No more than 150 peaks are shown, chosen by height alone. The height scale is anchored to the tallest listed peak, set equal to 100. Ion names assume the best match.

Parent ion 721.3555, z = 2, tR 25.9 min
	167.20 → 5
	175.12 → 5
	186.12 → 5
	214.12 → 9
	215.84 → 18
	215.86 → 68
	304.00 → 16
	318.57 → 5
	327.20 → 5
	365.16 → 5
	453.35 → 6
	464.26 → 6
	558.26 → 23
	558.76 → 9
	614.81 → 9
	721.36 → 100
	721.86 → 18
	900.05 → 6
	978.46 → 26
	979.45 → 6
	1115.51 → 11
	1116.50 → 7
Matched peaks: y1 (175.12), y10 (978.46), y11 (1115.51), y11^2 (558.26), y12^2 (614.81), b2 (214.12), b3 (327.20), b4 (464.26), a2 (186.12), y11^2 isotope (558.76)
Best hit: NVIHGSDSVESAAR 90%
PTMs: none; Elemental formula: C58H96N20O23; Matched intensity: 30%; Protein match: Nucleoside diphosphate kinase 3 (nme3, Q9PTF3); Residues: 132-145; Observed mass: 1440.696 Da

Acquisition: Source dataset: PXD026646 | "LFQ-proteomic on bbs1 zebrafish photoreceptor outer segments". The specimen is from Danio rerio. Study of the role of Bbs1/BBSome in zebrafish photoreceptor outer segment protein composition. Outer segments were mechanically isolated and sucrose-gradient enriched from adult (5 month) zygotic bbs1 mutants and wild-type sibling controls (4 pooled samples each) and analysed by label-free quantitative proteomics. Sample conditions: material: photoreceptor outer segments (retina); genotype: bbs1 knockout; time: adult, 5 months; extract: sucrose gradient enriched outer segments. Proteins were cut into peptides with trypsin. Spectra were recorded on Q Exactive HF using HCD fragmentation.